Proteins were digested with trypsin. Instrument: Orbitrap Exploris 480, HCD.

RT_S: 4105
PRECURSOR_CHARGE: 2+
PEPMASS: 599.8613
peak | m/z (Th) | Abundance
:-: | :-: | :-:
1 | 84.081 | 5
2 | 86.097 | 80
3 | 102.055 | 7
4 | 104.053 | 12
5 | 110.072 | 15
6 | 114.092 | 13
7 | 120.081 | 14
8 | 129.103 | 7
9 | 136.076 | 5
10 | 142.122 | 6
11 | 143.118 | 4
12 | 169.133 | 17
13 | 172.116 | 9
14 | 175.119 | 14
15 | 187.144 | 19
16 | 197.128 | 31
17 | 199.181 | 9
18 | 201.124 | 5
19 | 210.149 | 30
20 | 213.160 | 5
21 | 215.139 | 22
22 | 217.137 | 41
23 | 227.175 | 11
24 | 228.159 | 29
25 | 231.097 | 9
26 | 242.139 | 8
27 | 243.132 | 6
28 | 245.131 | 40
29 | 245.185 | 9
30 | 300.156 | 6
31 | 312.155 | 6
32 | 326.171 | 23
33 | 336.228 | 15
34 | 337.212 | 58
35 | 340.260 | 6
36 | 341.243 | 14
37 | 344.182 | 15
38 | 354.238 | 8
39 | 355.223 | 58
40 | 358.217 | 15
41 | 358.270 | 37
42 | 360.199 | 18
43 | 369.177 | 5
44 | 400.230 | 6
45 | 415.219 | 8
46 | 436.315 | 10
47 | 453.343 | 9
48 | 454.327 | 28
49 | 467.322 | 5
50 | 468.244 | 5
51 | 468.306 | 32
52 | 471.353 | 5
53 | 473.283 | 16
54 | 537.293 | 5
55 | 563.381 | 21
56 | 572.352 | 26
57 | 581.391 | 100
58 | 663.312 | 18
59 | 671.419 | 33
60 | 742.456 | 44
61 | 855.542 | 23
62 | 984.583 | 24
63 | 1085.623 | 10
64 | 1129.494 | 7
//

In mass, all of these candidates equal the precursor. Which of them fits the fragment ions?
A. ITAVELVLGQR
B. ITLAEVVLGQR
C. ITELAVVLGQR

Selected: C, ITELAVVLGQR. How many b and y ions does each candidate match? 7 for A, 8 for B and 11 for C.

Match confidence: 99%
Labelled peaks: y(1) = 175.12, y(3) = 360.20, y(4) = 473.28, y(5) = 572.35, y(6) = 671.42, y(7) = 742.46, y(8) = 855.54, y(9) = 984.58, y(10) = 1085.62, b(2) = 215.14, b(3) = 344.18, b(2)-18 = 197.13, b(3)-18 = 326.17, a(2) = 187.14, int. TELA = 415.22, immonium L/I = 86.10, immonium E = 102.06